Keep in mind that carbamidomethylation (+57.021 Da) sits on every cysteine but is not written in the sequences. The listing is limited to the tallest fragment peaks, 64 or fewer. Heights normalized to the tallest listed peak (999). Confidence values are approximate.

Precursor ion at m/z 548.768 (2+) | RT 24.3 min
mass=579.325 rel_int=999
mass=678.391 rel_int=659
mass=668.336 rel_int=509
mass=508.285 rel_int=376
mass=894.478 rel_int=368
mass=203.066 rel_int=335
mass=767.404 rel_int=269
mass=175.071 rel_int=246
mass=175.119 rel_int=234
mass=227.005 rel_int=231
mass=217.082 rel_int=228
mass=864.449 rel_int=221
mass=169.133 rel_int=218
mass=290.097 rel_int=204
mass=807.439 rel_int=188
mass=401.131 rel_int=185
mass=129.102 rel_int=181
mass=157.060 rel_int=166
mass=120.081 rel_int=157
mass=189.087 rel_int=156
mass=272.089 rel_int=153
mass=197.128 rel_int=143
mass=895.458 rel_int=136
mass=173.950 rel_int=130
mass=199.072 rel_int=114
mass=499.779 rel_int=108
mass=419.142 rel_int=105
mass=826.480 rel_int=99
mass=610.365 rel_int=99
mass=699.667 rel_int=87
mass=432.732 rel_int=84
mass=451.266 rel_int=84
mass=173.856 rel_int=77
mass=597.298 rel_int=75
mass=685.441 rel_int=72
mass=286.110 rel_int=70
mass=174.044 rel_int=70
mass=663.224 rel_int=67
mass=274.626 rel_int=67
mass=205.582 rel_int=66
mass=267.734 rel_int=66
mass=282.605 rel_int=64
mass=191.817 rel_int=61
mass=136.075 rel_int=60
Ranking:
  SDSEVAGYIR (confidence 99%)
PTMs: none
Molecular formula: C46H73N13O18
Monoisotopic mass: 1095.5197 Da
Order taken from the database: S1-D2, Y8-I9
Peaks accounted for:
mass=579.325 rel_int=999 ion=y_5
mass=678.391 rel_int=659 ion=y_6
mass=668.336 rel_int=509 ion=?
mass=508.285 rel_int=376 ion=y_4
mass=894.478 rel_int=368 ion=y_8
mass=203.066 rel_int=335 ion=b_2
mass=767.404 rel_int=269 ion=?
mass=175.071 rel_int=246 ion=a_2
mass=175.119 rel_int=234 ion=y_1
mass=227.005 rel_int=231 ion=?
mass=217.082 rel_int=228 ion=SE internal
mass=864.449 rel_int=221 ion=?
mass=169.133 rel_int=218 ion=?
mass=290.097 rel_int=204 ion=b_3
mass=807.439 rel_int=188 ion=y_7
mass=401.131 rel_int=185 ion=b_4-H2O
mass=129.102 rel_int=181 ion=?
mass=157.060 rel_int=166 ion=?
mass=120.081 rel_int=157 ion=?
mass=189.087 rel_int=156 ion=SE-CO internal
mass=272.089 rel_int=153 ion=b_3-H2O
mass=197.128 rel_int=143 ion=?
mass=895.458 rel_int=136 ion=?
mass=173.950 rel_int=130 ion=?
mass=199.072 rel_int=114 ion=SE-H2O internal
mass=499.779 rel_int=108 ion=?
mass=419.142 rel_int=105 ion=b_4
mass=826.480 rel_int=99 ion=?
mass=610.365 rel_int=99 ion=?
mass=699.667 rel_int=87 ion=?
mass=432.732 rel_int=84 ion=?
mass=451.266 rel_int=84 ion=y_3
mass=173.856 rel_int=77 ion=?
mass=597.298 rel_int=75 ion=?
mass=685.441 rel_int=72 ion=?
mass=286.110 rel_int=70 ion=?
mass=174.044 rel_int=70 ion=?
mass=663.224 rel_int=67 ion=?
mass=274.626 rel_int=67 ion=?
mass=205.582 rel_int=66 ion=?
mass=267.734 rel_int=66 ion=?
mass=282.605 rel_int=64 ion=?
mass=191.817 rel_int=61 ion=?
mass=136.075 rel_int=60 ion=imm Y

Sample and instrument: Sample from Homo sapiens. Recorded for this sample: treatment: bait: KAT6A-P300 fusion. Digestion was done with trypsin. Precursors were fragmented using HCD; instrument: Orbitrap Exploris 480.